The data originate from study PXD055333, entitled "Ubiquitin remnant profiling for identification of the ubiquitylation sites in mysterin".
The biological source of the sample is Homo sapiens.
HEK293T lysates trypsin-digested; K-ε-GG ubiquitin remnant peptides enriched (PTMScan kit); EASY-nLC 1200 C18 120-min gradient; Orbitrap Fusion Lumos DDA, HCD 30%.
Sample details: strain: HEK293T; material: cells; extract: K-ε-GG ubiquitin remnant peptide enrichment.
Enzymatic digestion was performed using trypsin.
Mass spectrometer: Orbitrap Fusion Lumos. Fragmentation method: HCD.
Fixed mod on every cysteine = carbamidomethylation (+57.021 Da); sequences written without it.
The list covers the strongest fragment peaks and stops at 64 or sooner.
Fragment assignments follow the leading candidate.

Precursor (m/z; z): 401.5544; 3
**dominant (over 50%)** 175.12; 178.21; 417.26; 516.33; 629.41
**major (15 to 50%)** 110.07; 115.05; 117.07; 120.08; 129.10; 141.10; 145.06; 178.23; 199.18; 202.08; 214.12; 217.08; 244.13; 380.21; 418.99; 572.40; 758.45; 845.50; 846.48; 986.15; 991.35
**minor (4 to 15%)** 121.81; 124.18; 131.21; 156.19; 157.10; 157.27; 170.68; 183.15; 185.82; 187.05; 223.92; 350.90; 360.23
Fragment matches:
y1: 175.12
y2: 417.26
y3: 516.33
y4: 629.41
y5: 758.45
y6: 845.50
b2: 145.06
b3: 244.13
a2: 117.07
internal GV-CO: 129.10
internal GV: 157.10
internal NS: 202.08
internal VN: 214.12
Peptide matches:
1. SGVNSELVK[+114.0429]R [near certain, 99%]
Modified residues: a diglycine remnant of ubiquitin on K9
Formula: C49H87N17O18
Monoisotopic mass: 1201.6415 Da
Mass error: -0.1 ppm
Explained intensity: 50%
Bond coverage: 8 of 9
Source protein: Protein DEK (DEK, P35659)
Protein positions: 169-178
Species: Homo sapiens
Neutral mass: 1201.641 Da
Order not shown by the fragments: S1-G2